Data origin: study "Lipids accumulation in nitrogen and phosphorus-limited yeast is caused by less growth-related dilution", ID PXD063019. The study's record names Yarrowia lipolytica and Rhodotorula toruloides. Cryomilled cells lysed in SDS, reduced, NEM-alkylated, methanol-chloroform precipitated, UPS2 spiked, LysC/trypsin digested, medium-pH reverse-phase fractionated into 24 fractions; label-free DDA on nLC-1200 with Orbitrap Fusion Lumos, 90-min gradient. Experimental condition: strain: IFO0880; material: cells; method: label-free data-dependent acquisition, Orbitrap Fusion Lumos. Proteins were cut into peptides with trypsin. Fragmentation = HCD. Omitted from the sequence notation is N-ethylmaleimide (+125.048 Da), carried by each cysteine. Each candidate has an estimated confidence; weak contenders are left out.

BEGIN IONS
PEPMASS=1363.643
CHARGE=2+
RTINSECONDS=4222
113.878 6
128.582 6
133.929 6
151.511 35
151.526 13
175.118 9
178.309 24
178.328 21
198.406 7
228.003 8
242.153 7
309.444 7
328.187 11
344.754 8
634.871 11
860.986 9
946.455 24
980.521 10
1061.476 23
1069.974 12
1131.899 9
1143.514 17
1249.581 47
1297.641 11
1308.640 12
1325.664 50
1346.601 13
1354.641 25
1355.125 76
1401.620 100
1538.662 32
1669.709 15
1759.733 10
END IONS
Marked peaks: 175.12: y(1) | 328.19: b(3) | 946.46: y(8) | 1061.48: y(9) | 1069.97: y(19)^2 | 1143.51: y(20)^2 | 1249.58: y(22)^2 | 1308.64: b(12)-17 | 1325.66: b(12) | 1354.64: precursor-18^2 | 1355.13: precursor-17^2 | 1401.62: y(12) | 1538.66: y(13) | 1669.71: y(14)
Peptide: LDVIFNNAGIMHPQDDNALNTEER
Assignment confidence: 90%
Alternatives: -
Formula: C115H180N34O41S
Calculated monoisotopic mass: 2725.2766 Da
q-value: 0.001
Precursor neutral mass: 2725.271 Da
Order taken from the database: L1-D2, N6-I10, P13-D15, N17-E23